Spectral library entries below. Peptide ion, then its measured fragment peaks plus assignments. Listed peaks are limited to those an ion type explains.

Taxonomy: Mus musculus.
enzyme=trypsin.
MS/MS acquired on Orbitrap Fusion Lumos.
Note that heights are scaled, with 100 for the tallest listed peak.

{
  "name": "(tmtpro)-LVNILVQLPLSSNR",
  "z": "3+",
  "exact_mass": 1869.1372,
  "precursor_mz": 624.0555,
  "mass_to_charge": [418.302, 517.369, 631.414, 673.365, 744.492, 786.460, 857.586, 914.518],
  "RelativeIntensity": [29, 22, 100, 78, 75, 15, 32, 19],
  "assignment": ["b1", "b2", "b3", "y6", "b4", "y7", "b5", "y8"]
}
Estimated confidence: 0.99

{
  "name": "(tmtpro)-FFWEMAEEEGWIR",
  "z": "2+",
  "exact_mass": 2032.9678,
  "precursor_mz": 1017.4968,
  "mass_to_charge": [102.055, 104.053, 112.088, 120.081, 158.092, 159.092, 175.119, 244.109, 259.093, 271.178, 288.204, 305.216, 334.156, 373.153, 424.289, 452.284, 463.199, 474.285, 531.306, 571.361, 599.355, 660.356, 757.445, 785.430, 789.390, 914.478, 918.426, 989.474, 1045.511, 1116.555, 1120.511, 1121.515, 1232.548, 1245.596, 1249.550, 1435.644, 1582.710],
  "RelativeIntensity": [9, 13, 8, 36, 13, 63, 100, 18, 8, 27, 11, 40, 14, 8, 59, 88, 17, 8, 95, 21, 51, 71, 13, 23, 44, 37, 11, 18, 13, 9, 37, 47, 8, 9, 17, 13, 8],
  "assignment": ["immonium E", "immonium M", "immonium R-NH3", "immonium F", "y1-NH3", "immonium W", "y1", "internal GW", "internal EE", "y2-NH3", "y2", "tag ion", "internal FW", "internal EGW", "a1", "b1", "internal FWE", "y3", "y4", "a2", "b2", "y5", "a3", "b3", "y6", "b4", "y7", "y8", "b5", "b6", "y9", "y9 13C", "y10-NH3", "b7", "y10", "y11", "y12"]
}
Estimated confidence: 0.99